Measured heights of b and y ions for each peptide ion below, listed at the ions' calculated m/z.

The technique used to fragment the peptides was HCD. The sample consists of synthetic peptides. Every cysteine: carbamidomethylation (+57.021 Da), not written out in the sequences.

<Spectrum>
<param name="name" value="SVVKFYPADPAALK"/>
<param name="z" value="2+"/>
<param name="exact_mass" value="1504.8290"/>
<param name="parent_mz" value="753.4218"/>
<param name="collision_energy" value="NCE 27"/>
<mzs>147.11 187.11 260.20 286.18 331.23 414.27 499.32 552.79 561.34 588.31 610.84 614.35 623.83 660.37 724.40 782.44 892.49 945.50 1007.52 1092.57 1220.67 1246.65 1319.74 1359.73</mzs>
<intensities>10.0 23.0 9.0 14.0 5.0 13.0 100.0 6.0 40.0 9.0 42.0 2.0 6.0 27.0 39.0 85.0 2.0 69.0 52.0 69.0 13.0 6.0 4.0 6.0</intensities>
<assignment>"y1" "b2" "y2" "b3" "y3" "b4" "y5" "b10++" "b5" "b11++" "y11++" "y6" "b12++" "y12++" "b6" "y8" "b8" "y9" "b9" "y10" "y11" "b12" "y12" "b13"</assignment>
</Spectrum>

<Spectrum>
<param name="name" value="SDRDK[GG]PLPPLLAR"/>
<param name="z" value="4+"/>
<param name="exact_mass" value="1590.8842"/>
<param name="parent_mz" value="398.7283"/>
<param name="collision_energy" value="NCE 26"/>
<mzs>175.12 180.12 246.16 271.80 285.19 309.49 333.72 341.85 358.67 359.24 374.20 407.20 463.74 472.32 474.19 512.26 560.79 569.38 617.33 666.43 716.33 926.47</mzs>
<intensities>9.0 2.0 19.0 1.0 2.0 4.0 13.0 14.0 4.0 76.0 3.0 10.0 100.0 24.0 5.0 44.0 25.0 41.0 12.0 7.0 7.0 3.0</intensities>
<assignment>"y1" "y3++" "y2" "b6+++" "y5++" "b7+++" "y6++" "b8+++" "b5++" "y3" "b9+++" "b6++" "b7++" "y4" "b4" "b8++" "b9++" "y5" "b10++" "y6" "b5" "b7"</assignment>
</Spectrum>

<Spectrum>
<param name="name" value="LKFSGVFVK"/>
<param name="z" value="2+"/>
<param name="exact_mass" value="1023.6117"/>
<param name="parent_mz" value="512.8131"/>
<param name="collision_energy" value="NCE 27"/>
<mzs>147.11 242.19 246.18 389.25 393.25 456.27 476.29 549.34 632.38 636.37 779.45 783.44 878.51 911.53</mzs>
<intensities>7.0 29.0 3.0 8.0 5.0 39.0 1.0 5.0 2.0 19.0 3.0 100.0 3.0 4.0</intensities>
<assignment>"y1" "b2" "y2" "b3" "y3" "y8++" "b4" "y5" "b6" "y6" "b7" "y7" "b8" "y8"</assignment>
</Spectrum>

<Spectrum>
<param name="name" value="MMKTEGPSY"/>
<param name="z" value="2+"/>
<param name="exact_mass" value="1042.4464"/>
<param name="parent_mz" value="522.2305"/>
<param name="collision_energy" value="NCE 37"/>
<mzs>182.08 263.09 269.11 366.17 391.18 423.19 492.23 552.23 621.27 653.28 678.29 781.37 862.38 912.41</mzs>
<intensities>100.0 16.0 33.0 48.0 9.0 32.0 14.0 11.0 9.0 20.0 48.0 93.0 7.0 47.0</intensities>
<assignment>"y1" "b2" "y2" "y3" "b3" "y4" "b4" "y5" "b5" "y6" "b6" "y7" "b8" "y8"</assignment>
</Spectrum>

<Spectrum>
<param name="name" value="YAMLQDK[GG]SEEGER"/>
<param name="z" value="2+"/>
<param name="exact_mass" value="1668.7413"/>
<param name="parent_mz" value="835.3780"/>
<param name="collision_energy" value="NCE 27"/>
<mzs>175.12 235.11 361.18 366.15 479.23 490.23 596.27 607.29 619.27 652.81 706.30 718.33 722.32 753.85 948.44 964.46 1063.47 1191.52 1304.61 1435.65</mzs>
<intensities>14.0 66.0 23.0 64.0 17.0 19.0 9.0 9.0 12.0 36.0 49.0 47.0 7.0 19.0 41.0 6.0 85.0 100.0 38.0 16.0</intensities>
<assignment>"y1" "b2" "y3" "b3" "b4" "y4" "y9++" "b5" "y5" "y10++" "y6" "y11++" "b6" "y12++" "y7" "b7" "y8" "y9" "y10" "y11"</assignment>
</Spectrum>

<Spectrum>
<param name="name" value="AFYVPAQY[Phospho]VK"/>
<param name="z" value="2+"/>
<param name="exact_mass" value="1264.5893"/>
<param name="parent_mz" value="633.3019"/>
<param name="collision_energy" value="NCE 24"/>
<mzs>219.11 382.18 393.18 442.72 481.24 524.25 688.31 785.36 884.43 1047.49</mzs>
<intensities>12.0 48.0 12.0 2.0 11.0 4.0 2.0 100.0 14.0 10.0</intensities>
<assignment>"b2" "b3" "y6++" "y7++" "b4" "y8++" "y5" "y6" "y7" "y8"</assignment>
</Spectrum>